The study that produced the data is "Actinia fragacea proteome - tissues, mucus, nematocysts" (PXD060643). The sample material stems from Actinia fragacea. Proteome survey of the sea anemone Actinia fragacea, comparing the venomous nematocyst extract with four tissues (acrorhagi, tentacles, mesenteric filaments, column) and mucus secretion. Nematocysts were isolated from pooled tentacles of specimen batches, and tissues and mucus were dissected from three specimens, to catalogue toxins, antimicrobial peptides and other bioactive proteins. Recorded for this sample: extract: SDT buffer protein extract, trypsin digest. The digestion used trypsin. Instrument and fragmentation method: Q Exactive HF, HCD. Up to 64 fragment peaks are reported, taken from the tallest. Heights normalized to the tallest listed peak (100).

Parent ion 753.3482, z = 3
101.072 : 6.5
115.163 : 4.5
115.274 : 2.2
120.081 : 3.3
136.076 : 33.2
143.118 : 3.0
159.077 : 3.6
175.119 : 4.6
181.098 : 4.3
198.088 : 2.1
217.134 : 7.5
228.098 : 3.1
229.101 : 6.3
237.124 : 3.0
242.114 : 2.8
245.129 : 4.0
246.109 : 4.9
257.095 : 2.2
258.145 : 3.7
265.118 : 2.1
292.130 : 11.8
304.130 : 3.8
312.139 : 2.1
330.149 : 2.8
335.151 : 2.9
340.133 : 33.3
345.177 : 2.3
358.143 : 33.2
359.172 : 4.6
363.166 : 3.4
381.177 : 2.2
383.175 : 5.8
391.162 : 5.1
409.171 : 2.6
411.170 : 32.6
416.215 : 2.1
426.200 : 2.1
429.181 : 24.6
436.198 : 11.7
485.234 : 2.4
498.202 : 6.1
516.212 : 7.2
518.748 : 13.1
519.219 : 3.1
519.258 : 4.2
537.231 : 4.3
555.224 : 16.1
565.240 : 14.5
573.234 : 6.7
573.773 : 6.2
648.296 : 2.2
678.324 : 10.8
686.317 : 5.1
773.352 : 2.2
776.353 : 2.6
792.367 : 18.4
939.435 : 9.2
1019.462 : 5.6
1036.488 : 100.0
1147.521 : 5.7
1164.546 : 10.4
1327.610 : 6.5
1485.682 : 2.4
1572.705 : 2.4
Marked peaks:
175.119 → y1 +R
335.151 → y2 +C(cam)
436.198 → y3 +T
565.240 → y4 +E
678.324 → y5 +L
792.367 → y6 +N
939.435 → y7 +F
1036.488 → y8 +P
518.748 → y8^2+
1164.546 → y9 +Q
1327.610 → y10 +Y
1485.682 → y12 +GT
1572.705 → y13 +S
257.095 → b2 +C(pyrocam)L
358.143 → b3 +T
429.181 → b4 +A
516.212 → b5 +S
573.234 → b6 +G
686.317 → b7 +I
773.352 → b8 +S
1019.462 → y8-NH3
1147.521 → y9-NH3
573.773 → y9-H2O^2+
340.133 → b3-H2O
411.170 → b4-H2O
498.202 → b5-H2O
555.224 → b6-H2O
229.101 → a2
330.149 → a3
159.077 → internal-AS
217.134 → internal-PF-CO
228.098 → internal-SGT-H2O
237.124 → internal-TY-CO
245.129 → internal-PF
246.109 → internal-SGT
258.145 → internal-SGI
265.118 → internal-TY
292.130 → internal-YQ
345.177 → internal-SGIS
359.172 → internal-PFN
409.171 → internal-SGTY
101.072 → immonium Q
120.081 → immonium F
136.076 → immonium Y
Match: C(pyrocam)LTASGISGTYQPFNLETC(cam)R
Confidence: 0.75
Other candidates: other - 0.25
Observed mass: 2257.023 Da